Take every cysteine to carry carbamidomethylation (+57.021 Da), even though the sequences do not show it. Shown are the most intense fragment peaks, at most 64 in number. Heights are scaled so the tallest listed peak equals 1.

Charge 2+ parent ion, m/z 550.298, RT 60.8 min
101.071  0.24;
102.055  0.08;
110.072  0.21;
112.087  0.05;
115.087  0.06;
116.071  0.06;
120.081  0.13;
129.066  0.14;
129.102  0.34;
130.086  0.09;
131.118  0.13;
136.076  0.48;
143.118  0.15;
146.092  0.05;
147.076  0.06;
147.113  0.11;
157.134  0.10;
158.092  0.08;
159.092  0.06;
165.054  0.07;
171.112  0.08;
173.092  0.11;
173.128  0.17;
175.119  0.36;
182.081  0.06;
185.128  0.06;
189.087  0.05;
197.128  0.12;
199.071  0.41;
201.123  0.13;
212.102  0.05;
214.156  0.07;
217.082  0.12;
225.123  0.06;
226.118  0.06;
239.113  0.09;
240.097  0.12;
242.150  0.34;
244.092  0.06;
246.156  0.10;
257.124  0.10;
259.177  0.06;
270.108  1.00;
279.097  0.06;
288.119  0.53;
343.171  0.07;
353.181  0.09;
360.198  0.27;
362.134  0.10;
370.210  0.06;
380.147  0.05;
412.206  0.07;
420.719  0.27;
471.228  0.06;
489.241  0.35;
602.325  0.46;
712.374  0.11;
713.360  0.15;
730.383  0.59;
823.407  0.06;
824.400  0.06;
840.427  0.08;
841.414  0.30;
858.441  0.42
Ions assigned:
m/z 175.119: y1
m/z 246.156: y2
m/z 360.198: y3
m/z 489.241: y4
m/z 602.325: y5
m/z 730.383: y6
m/z 858.441: y7
m/z 129.066: b2
m/z 242.150: b3
m/z 370.210: b4
m/z 158.092: y1-NH3
m/z 343.171: y3-NH3
m/z 471.228: y4-H2O
m/z 712.374: y6-H2O
m/z 713.360: y6-NH3
m/z 840.427: y7-H2O
m/z 841.414: y7-NH3
m/z 420.719: y7-H2O^2
m/z 353.181: b4-NH3
m/z 101.071: a2
m/z 214.156: a3
m/z 157.134: int AI-CO
m/z 185.128: int AI
m/z 244.092: int EN
m/z 257.124: int QQ
m/z 102.055: imm E
m/z 112.087: imm R-NH3
Hits: {"GAIQQLENAR": "near certain, 99%"}
Modified residues: none
Monoisotopic mass: 1098.5782 Da
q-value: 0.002
Protein: ATP synthase subunit b, chloroplastic (atpF, P56759)
Protein positions: 73-82
Neutral mass: 1098.581 Da
Order not shown by the fragments: G1-A2

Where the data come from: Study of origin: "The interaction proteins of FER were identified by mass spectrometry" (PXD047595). Material from Arabidopsis thaliana was analysed. Conditions of this sample: genotype: FER-GFP transgenic; treatment: FER-GFP pull-down. Enzymatic digestion was performed using trypsin. Fragmentation: HCD; instrument: Q Exactive Plus.